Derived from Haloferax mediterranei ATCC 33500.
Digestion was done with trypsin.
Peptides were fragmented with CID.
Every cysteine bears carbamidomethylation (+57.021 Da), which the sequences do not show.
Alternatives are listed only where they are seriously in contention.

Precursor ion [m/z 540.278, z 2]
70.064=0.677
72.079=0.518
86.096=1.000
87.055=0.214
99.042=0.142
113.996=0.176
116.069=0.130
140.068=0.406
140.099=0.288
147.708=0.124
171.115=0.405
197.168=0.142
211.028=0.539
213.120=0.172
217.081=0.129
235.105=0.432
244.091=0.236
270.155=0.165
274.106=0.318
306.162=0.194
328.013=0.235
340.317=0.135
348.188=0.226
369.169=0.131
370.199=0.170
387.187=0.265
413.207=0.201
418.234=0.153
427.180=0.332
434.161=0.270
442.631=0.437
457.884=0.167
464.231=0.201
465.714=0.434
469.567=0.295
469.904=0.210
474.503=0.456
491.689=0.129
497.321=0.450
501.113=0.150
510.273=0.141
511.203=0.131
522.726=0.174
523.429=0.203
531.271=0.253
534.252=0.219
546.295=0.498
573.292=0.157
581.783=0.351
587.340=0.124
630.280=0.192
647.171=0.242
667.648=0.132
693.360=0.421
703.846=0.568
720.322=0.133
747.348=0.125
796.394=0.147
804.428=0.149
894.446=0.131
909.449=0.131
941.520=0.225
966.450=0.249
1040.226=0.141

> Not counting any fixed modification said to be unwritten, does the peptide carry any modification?
No, none.

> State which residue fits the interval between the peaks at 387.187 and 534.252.
The separation is 147.065, consistent with phenylalanine (F) at residue mass 147.068.

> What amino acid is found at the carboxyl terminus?
R, that is, arginine.

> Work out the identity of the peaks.
418.234 y4, 546.295 y6 +GA, 693.360 y7 +F, 909.449 y9 +SE, 966.450 y10 +G, 171.115 b2 +LG, 387.187 b4 +SE, 534.252 b5 +F, 369.169 b4-H2O, 531.271 p-H2O++, 72.079 imm(V), 86.096 imm(L/I)

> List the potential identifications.
- LGSEFGAGVSR - very high

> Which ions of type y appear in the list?
y4, y6, y7, y9 and y10.